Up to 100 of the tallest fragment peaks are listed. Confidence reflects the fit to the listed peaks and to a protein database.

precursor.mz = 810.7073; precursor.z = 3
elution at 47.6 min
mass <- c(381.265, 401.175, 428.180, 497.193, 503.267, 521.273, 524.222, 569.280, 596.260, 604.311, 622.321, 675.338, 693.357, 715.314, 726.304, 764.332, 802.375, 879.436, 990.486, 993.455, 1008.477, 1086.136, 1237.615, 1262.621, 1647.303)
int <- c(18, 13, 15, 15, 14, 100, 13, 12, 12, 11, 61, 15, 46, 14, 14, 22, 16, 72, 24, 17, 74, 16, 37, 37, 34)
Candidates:
1. WVDFFNPDSQSVEWATPW[Trp->Kynurenin]SK 35%
Ion assignments: 521.273 (y4), 1008.477 (y8), 879.436 (y7), 622.321 (y5), 693.357 (y6), 802.375 (y14-H2O^2), 675.338 (y6-H2O), 428.180 (internal PDSQ), 503.267 (y4-H2O), 604.311 (y5-H2O)

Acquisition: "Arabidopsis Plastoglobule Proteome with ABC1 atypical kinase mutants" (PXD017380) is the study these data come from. Organism: Arabidopsis thaliana. The sample: strain: Col-0; time: 2.5 weeks growth; medium: soil, 16 hour photoperiod. Cleaved with trypsin. Tandem mass spectra were obtained on Q Exactive.